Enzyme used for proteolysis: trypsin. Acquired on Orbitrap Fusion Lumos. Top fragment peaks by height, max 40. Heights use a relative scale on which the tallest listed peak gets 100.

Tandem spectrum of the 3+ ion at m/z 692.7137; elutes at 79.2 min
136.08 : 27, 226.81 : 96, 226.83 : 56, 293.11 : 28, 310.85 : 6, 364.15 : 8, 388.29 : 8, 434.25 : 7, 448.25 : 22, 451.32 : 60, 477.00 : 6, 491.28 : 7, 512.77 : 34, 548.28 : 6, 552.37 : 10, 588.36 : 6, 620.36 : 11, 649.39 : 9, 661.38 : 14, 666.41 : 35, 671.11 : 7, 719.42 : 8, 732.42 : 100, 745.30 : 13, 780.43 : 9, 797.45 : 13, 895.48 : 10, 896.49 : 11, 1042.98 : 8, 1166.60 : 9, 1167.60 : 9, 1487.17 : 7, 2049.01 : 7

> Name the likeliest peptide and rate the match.
[+304.2071]-GQ[+0.9840]IGAYEAALMNTK[+304.2071], probability 95%

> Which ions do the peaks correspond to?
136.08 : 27 Imm-Y, 226.81 : 96 n/a, 226.83 : 56 n/a, 293.11 : 28 int YE, 310.85 : 6 n/a, 364.15 : 8 int AYE, 388.29 : 8 n/a, 434.25 : 7 n/a, 448.25 : 22 n/a, 451.32 : 60 y1, 477.00 : 6 n/a, 491.28 : 7 b2, 512.77 : 34 n/a, 548.28 : 6 n/a, 552.37 : 10 y2, 588.36 : 6 n/a, 620.36 : 11 n/a, 649.39 : 9 y3-NH3, 661.38 : 14 b4, 666.41 : 35 y3, 671.11 : 7 n/a, 719.42 : 8 n/a, 732.42 : 100 b5, 745.30 : 13 n/a, 780.43 : 9 y4-NH3, 797.45 : 13 y4, 895.48 : 10 b6, 896.49 : 11 b6 M+1, 1042.98 : 8 n/a, 1166.60 : 9 b9, 1167.60 : 9 b9 M+1, 1487.17 : 7 n/a, 2049.01 : 7 n/a

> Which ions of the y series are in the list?
y1, y2, y3 and y4.